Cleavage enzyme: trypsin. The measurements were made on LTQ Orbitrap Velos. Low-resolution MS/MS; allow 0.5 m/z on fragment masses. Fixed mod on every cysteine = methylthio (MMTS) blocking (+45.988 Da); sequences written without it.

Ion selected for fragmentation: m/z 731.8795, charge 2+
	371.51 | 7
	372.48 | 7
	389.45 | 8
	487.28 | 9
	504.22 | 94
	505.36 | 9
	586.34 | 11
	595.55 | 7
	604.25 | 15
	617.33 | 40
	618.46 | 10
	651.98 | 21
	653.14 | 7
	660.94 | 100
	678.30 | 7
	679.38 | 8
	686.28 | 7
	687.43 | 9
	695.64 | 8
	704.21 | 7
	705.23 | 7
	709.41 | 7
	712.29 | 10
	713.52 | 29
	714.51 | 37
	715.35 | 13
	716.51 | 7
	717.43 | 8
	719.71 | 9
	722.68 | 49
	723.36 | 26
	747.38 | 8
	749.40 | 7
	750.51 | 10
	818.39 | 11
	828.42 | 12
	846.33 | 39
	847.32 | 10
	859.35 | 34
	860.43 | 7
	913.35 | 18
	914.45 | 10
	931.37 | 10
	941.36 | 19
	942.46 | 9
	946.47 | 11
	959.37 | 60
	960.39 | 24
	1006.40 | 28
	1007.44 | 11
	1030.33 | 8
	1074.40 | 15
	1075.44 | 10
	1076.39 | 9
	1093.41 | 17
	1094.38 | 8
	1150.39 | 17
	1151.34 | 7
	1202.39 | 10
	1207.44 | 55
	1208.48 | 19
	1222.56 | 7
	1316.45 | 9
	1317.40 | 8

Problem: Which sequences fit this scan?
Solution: AAIGGSFELIDQNK
Reliability: confident

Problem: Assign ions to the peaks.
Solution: [(504.22, "y4"), (505.36, "y4+i"), (604.25, "b7"), (617.33, "y5"), (618.46, "y5+i"), (660.94, "y12²⁺"), (712.29, "y6-H2O"), (722.68, "parent-H2O²⁺"), (828.42, "b9-H2O"), (846.33, "b9"), (847.32, "b9+i"), (859.35, "y7"), (860.43, "y7+i"), (931.37, "a10"), (941.36, "b10-H2O"), (942.46, "b10-H2O+i"), (959.37, "b10"), (960.39, "b10+i"), (1006.40, "y8"), (1007.44, "y8+i"), (1074.40, "b11"), (1093.41, "y9"), (1094.38, "y9+i"), (1150.39, "y10"), (1151.34, "y10+i"), (1202.39, "b12"), (1207.44, "y11"), (1208.48, "y11+i"), (1316.45, "b13"), (1317.40, "b13+i")]

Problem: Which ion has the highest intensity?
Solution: m/z 660.94 is labelled y12²⁺, which refers to the last 12 residues (IGGSFELIDQNK), charge 2+.

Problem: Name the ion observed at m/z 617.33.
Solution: The m/z 617.33 peak is y5, meaning the last 5 residues (IDQNK), charge 1+.